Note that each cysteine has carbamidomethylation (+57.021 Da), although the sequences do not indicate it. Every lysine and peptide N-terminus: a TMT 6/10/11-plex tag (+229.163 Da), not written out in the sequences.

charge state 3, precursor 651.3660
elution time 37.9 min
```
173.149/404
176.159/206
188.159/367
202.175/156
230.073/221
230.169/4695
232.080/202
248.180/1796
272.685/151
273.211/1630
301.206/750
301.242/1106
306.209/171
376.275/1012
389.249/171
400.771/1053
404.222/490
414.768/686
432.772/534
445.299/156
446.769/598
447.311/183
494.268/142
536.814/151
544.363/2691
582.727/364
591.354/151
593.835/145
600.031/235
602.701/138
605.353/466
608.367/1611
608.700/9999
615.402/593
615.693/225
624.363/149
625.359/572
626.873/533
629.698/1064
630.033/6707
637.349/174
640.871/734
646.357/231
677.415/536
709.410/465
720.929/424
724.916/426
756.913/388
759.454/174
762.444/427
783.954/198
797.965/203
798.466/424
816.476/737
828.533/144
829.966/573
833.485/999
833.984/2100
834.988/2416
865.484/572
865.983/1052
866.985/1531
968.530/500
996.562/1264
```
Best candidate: AM[Oxidation]SKPM[Oxidation]GGSAPAK, probability 99%
Modifications: oxidation on M2 and oxidation on M6 | Calculated monoisotopic mass: 1951.0839 Da | Matched intensity: 38% | Backbone bonds with an ion: 9 of 12 | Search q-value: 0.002 | Protein: Cytoskeleton-associated protein 5 (Ckap5, A2AGT5) | Taxon: Mus musculus | Measured neutral mass: 1951.076 Da | Order not shown by the fragments: M2-S3, P5-M6, G8-S9
Matched peaks: 376.275 -> y1 +K, 447.311 -> y2 +A, 544.363 -> y3 +P, 272.685 -> y3^2+, 615.402 -> y4 +A, 759.454 -> y6 +GS, 816.476 -> y7 +G, 709.410 -> y10^2+ +KPM[Oxidation], 301.206 -> b1 +A, 446.769 -> b4^2+ +M[Oxidation]SK, 798.466 -> y7-18, 996.562 -> y9-64, 677.415 -> y10-64^2+, 828.533 -> b4-64, 273.211 -> a1, 630.033 -> parent-64^3+, 230.169 -> tag ion

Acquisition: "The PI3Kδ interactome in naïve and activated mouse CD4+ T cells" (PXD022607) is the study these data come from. Source organism: Mus musculus. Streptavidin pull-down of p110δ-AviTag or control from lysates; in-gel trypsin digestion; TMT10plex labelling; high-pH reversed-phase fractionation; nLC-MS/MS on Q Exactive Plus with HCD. Sample conditions: material: CD4+ T cell blasts; extract: streptavidin affinity purification; mixed: p110δ-AviTag vs control pull-down, unstimulated vs TCR-stimulated. Peptides were generated by digestion with trypsin. MS/MS on Q Exactive Plus, fragmentation by HCD.